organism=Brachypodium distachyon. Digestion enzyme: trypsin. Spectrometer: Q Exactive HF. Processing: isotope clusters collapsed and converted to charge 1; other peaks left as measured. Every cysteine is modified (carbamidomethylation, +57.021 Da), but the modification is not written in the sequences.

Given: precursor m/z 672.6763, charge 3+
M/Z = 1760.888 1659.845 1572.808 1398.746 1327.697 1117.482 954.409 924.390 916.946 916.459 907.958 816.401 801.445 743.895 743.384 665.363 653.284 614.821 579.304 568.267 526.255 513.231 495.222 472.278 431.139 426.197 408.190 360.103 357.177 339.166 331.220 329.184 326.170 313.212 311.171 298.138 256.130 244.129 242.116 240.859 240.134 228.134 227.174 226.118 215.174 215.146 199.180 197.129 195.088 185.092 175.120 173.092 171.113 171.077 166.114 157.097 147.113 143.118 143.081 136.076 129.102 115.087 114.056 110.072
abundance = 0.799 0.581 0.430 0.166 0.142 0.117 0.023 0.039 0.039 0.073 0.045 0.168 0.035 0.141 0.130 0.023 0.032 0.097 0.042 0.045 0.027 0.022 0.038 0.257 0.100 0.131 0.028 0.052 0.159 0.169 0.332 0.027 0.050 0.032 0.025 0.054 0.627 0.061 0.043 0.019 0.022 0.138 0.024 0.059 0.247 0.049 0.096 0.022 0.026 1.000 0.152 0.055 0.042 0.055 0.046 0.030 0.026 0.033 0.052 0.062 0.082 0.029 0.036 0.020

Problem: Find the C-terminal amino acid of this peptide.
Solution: Arginine (R)

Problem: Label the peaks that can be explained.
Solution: y1 at 175.120, y2 at 331.220, y2(2+) at 166.114, y11(2+) at 579.304, y12(2+) at 614.821, y13 at 1327.697, y14 at 1398.746, y15(2+) at 743.384, y16 at 1572.808, y17 at 1659.845, y18 at 1760.888, y19(2+) at 916.459, b1 at 114.056, b2 at 185.092, b3 at 256.130, b4 at 357.177, y2-H2O at 313.212, y19-NH3(2+) at 907.958, b4-H2O at 339.166, b5-H2O at 426.197, b6-H2O at 513.231, a2 at 157.097, a3 at 228.134, a4 at 329.184, AA-CO internal at 115.087, AA internal at 143.081, AV-CO internal at 143.118, AV internal at 171.113, AT internal at 173.092, PQ internal at 226.118, AAT internal at 244.129

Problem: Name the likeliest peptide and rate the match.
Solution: {"(+42.01)-AAATSSSAVAASTPQGVADRR": "near certain, 99%"}

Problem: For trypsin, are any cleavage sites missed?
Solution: 1 (after R20).

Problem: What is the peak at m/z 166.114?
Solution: m/z 166.114 = y2(2+); the last 2 residues (RR), charge 2+.

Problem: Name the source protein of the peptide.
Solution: Prefoldin subunit 3 (LOC100843110, I1IHG5), residues 2 to 22.

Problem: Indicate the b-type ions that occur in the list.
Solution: b1, b2, b3 and b4.